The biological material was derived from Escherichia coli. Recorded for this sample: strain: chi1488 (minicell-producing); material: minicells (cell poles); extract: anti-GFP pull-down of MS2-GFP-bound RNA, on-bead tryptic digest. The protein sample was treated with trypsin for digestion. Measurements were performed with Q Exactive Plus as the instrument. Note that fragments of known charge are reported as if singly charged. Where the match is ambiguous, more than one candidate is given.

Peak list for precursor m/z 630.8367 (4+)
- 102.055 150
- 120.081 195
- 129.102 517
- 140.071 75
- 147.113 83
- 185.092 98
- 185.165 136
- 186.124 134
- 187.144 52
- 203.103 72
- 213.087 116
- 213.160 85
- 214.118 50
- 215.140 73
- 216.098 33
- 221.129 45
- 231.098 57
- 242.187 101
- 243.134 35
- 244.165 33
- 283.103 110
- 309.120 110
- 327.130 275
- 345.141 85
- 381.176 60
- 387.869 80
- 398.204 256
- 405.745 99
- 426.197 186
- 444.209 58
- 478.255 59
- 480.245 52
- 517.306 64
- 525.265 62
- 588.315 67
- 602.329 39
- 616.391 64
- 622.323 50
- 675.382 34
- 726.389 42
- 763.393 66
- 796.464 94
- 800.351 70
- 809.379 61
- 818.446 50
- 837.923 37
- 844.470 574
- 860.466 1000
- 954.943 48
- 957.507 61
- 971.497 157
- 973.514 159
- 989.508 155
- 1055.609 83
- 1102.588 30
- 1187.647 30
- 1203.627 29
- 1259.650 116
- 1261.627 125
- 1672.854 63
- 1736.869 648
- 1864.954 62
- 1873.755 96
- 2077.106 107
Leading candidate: ETNVVLKPGMTFTIEPM[+15.9949]VNAGKK
Probability: 99%
Elemental formula: C111H186N28O34S2 | Intensity explained: 64% | Bonds covered: 12 of 22 | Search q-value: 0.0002 | Protein: Methionine aminopeptidase (map, P0AE20) | Location: 190-212 | Protein's organism: Escherichia coli | Measured neutral mass: 2519.318 Da | Order not shown by the fragments: E1-T2, V5-L6, P8-M10, T11-F12, P16-V18, N19-K22
Annotation:
| m/z | ion |
|---|---|
| 102.055 | a(1) |
| 120.081 | imm(F) |
| 129.102 | y(1)-18 |
| 147.113 | y(1) |
| 185.165 | VL-28 internal |
| 186.124 | GK internal |
| 187.144 | TI-28 internal |
| 203.103 | a(2) |
| 213.087 | b(2)-18 |
| 213.160 | VL internal |
| 214.118 | NV internal |
| 215.140 | TI internal |
| 216.098 | TN internal |
| 231.098 | b(2) |
| 242.187 | LK internal |
| 243.134 | IE internal |
| 327.130 | b(3)-18 |
| 345.141 | b(3) |
| 426.197 | b(4)-18 |
| 444.209 | b(4) |
| 517.306 | y(5) |
| 525.265 | b(5)-18 |
| 602.329 | y(11)^2+ |
| 622.323 | y(17)^3+ |
| 726.389 | y(13)^2+ |
| 796.464 | y(8)-64 |
| 860.466 | y(8) |
| 971.497 | y(9)-18 |
| 989.508 | y(9) |
| 1102.588 | y(10) |
| 1187.647 | y(22)-17^2+ |
| 1203.627 | y(11) |
| 1736.869 | y(16) |
| 1864.954 | y(17) |
| 2077.106 | y(19) |